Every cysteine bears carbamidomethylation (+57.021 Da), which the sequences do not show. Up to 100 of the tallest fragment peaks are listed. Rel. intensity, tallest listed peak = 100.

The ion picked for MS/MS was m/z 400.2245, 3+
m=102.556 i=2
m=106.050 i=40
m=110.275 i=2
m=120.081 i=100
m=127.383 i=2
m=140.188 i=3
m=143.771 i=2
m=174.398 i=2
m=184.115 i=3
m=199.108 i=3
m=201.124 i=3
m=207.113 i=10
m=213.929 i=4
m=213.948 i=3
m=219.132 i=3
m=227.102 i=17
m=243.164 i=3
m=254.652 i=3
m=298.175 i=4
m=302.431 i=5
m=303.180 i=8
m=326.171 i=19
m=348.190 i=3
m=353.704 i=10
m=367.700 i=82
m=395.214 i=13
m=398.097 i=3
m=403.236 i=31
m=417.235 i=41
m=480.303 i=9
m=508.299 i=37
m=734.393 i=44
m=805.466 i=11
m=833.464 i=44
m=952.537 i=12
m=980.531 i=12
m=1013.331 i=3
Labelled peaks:
106.050	y1 +S
219.132	y2 +L
395.214	b3 +RTH
508.299	b4 +L
254.652	b4++
303.180	b5++ +P
734.393	b6 +E
367.700	b6++
833.464	b7 +V
417.235	b7++
980.531	b8 +F
201.124	y2-H2O
348.190	y3-H2O
480.303	a4
805.466	a7
952.537	a8
199.108	int. PE-CO
227.102	int. PE
326.171	int. PEV
120.081	imm(F)
Top hit: RTHLPEVFLS [very high]
Modifications: none; Chemical formula: C55H87N15O15; Mass error: +0.9 ppm; Matched intensity: 84%; Cleavages seen: 7 of 9; Protein's organism: Homo sapiens; Measured neutral mass: 1197.652 Da; Peptide ends: one end was not made by the enzyme

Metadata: In terms of species, the sample is from Homo sapiens. Sample details: material: synovial fluid; clinical group: knee osteoarthritis. The proteins underwent trypsin digestion. Recorded with HCD fragmentation (instrument: Q Exactive HF-X).